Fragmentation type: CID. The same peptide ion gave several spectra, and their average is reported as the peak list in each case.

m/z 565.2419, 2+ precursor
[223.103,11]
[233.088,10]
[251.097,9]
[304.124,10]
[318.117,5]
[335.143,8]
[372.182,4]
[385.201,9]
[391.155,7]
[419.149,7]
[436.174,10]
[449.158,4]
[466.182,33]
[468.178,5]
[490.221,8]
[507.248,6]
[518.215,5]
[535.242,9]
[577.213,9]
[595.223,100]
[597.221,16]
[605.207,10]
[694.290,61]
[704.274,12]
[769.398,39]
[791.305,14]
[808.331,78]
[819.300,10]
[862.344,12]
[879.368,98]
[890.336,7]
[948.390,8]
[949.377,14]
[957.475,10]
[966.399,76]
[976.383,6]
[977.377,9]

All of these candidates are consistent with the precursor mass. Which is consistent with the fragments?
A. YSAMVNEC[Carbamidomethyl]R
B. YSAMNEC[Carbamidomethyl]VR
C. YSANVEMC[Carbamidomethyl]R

C (YSANVEMC[Carbamidomethyl]R).

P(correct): 99%
Fragment assignments: 335.143: y(2); 466.182: y(3); 595.223: y(4); 694.290: y(5); 808.331: y(6); 879.368: y(7); 966.399: y(8); 251.097: b(2); 436.174: b(4); 535.242: b(5); 318.117: y(2)-NH3; 449.158: y(3)-NH3; 577.213: y(4)-H2O; 791.305: y(6)-NH3; 862.344: y(7)-NH3; 948.390: y(8)-H2O; 949.377: y(8)-NH3; 233.088: b(2)-H2O; 304.124: b(3)-H2O; 419.149: b(4)-NH3; 518.215: b(5)-NH3; 223.103: a(2); 507.248: a(5); 372.182: int(SANV)